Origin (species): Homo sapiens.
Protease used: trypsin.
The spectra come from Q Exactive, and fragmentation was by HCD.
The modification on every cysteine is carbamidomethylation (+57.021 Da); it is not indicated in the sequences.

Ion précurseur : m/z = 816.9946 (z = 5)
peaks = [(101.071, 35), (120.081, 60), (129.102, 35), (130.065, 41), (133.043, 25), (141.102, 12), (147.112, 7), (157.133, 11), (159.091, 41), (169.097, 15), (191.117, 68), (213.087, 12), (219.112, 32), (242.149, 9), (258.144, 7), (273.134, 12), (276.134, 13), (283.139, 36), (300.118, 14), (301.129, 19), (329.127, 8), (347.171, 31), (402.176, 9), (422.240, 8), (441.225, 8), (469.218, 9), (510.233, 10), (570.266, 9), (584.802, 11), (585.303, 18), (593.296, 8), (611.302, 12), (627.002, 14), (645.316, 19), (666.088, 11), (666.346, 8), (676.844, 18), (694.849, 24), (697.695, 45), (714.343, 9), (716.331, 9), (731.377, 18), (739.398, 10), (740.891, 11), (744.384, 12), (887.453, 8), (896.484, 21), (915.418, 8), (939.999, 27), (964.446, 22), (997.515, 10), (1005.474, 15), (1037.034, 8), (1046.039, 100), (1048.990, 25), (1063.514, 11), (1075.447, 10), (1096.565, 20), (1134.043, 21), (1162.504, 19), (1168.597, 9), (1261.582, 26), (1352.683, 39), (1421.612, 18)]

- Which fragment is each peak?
  147.112 = y1 | 422.240 = y3 | 585.303 = y4 | 714.343 = y5 | 1168.597 = y10 | 584.802 = y10++ | 1352.683 = y12 | 676.844 = y12++ | 740.891 = y13++ | 896.484 = y16++ | 939.999 = y17++ | 627.002 = y17+++ | 997.515 = y18++ | 1046.039 = y19++ | 697.695 = y19+++ | 1096.565 = y20++ | 731.377 = y20+++ | 887.453 = y24+++ | 219.112 = b2 | 347.171 = b3 | 510.233 = b4 | 1162.504 = b10 | 1261.582 = b11 | 1421.612 = b12 | 129.102 = y1-H2O | 258.144 = y2-NH3 | 1037.034 = y19-H2O++ | 191.117 = a2 | 141.102 = int(PA-CO) | 169.097 = int(PA) | 213.087 = int(PD) | 273.134 = int(NW-CO) | 276.134 = int(FQ) | 283.139 = int(PAN) | 300.118 = int(PDS) | 301.129 = int(NW) | 329.127 = int(CPA) | 402.176 = int(NWT) | 469.218 = int(PANW) | 570.266 = int(PANWT) | 611.302 = int(PDSPTI) | 101.071 = immonium Q | 120.081 = immonium F | 133.043 = immonium C(cam) | 159.091 = immonium W

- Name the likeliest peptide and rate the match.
  AFQYVETHGEVCPANWTPDSPTIKPSPAASKEYFQK (almost certain)
Another precursor seems to contribute: ALGISPFHEHAEVVFTANDSGPR [z=3] - 242.149 = b3 | 716.331 = y7 | 964.446 = y9 | 1063.514 = y10